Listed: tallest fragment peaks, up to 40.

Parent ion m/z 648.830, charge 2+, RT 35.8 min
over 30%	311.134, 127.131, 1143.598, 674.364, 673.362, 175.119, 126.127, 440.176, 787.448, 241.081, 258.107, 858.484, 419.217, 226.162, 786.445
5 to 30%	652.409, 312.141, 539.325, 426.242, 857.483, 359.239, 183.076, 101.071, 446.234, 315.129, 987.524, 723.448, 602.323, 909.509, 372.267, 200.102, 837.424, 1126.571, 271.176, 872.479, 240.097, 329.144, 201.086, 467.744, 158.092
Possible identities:
1. (-17.03)-QAQEAIANEALR	very high, 99%
Modified residues: cyclisation to pyroglutamate on the N-terminus
Chemical formula: C54H89N17O20
Calculated mass: 1295.6470 Da
Bond coverage: 8 of 11
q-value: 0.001
Protein: Small ribosomal subunit protein uS2 (rpsB, A0AA45R2M8)
Protein positions: 75-86
Species: Actinosynnema pretiosum
Peak annotations: 175.119 = y1, 359.239 = y3, 602.323 = y5, 673.362 = y6, 786.445 = y7, 857.483 = y8, 183.076 = b2, 311.134 = b3, 440.176 = b4, 158.092 = y1-NH3, 271.176 = y2-NH3, 315.129 = internal ANE, 329.144 = internal AQE, 101.071 = imm(Q)

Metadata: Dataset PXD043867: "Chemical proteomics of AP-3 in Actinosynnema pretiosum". Source organism: Actinosynnema pretiosum. The protease used was trypsin. Instrument: Orbitrap Fusion Lumos (fragmentation by HCD).